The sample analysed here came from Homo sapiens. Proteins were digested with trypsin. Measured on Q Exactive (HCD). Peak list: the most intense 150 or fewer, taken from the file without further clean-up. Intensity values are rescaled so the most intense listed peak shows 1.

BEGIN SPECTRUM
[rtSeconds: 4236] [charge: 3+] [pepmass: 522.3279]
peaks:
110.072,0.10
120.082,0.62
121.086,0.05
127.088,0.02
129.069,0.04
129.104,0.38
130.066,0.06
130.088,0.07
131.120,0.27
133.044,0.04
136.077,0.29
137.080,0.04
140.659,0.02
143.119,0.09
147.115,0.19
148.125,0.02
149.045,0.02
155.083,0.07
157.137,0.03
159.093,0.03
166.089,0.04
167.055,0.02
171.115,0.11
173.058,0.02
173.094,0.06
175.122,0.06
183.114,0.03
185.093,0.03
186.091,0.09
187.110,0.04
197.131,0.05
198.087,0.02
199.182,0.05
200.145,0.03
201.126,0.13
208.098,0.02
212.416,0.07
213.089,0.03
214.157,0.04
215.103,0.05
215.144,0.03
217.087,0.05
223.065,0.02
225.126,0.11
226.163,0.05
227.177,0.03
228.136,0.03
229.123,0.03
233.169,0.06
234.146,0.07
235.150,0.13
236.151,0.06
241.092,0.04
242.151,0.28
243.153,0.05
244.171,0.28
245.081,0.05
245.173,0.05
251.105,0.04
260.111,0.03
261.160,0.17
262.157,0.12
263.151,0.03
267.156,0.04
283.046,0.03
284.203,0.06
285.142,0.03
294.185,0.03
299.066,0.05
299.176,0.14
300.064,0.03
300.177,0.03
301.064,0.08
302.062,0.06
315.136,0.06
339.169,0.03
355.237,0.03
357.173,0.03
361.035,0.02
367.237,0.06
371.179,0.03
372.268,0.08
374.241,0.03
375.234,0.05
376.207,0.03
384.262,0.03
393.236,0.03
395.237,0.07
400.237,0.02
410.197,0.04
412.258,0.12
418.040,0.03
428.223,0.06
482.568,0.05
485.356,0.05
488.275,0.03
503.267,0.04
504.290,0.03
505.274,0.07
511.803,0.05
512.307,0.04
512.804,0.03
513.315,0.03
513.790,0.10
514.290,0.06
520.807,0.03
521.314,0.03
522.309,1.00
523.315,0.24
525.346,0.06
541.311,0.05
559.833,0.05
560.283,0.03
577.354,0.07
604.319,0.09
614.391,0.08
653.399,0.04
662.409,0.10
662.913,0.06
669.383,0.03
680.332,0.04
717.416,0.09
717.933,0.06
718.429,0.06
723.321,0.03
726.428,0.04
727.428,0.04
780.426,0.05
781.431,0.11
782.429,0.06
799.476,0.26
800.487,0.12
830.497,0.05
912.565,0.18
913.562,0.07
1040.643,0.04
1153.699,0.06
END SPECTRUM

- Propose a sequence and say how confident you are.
  LQGILQLGQELKPK [99%]

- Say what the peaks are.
  129.104 y1-H2O, 242.151 b2, 244.171 y2, 799.476 y7, 147.115 y1, 912.565 y8, 299.176 b3, 412.258 b4, 225.126 b2-NH3, 662.409 y12^2, 717.416 y13-H2O^2, 614.391 y5, 372.268 y3, 130.088 y1-NH3, 395.237 b4-NH3, 577.354 y10^2, 913.562 y8+i, 662.913 y12^2+i, 525.346 b5, 1153.699 y10, 718.429 y13-NH3^2+i, 717.933 y13-NH3^2, 243.153 b2+i, 245.173 y2+i, 511.803 y9-H2O^2, 485.356 y4, 653.399 b6, 512.307 y9-H2O^2+i, 726.428 y13^2, 214.157 a2, 300.177 b3+i, 512.804 y9-H2O^2+2i, 384.262 a4, 355.237 y3-NH3, 400.237 y7^2

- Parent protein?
  Huntingtin-interacting protein 1-related protein (HIP1R, O75146), residues 757 to 770.

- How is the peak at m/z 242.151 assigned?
  m/z 242.151 is assigned as b2, that is, the first 2 residues (LQ), charge 1+.

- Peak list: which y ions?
  y1, y2, y3, y4, y5, y7, y8, y10, y12 and y13.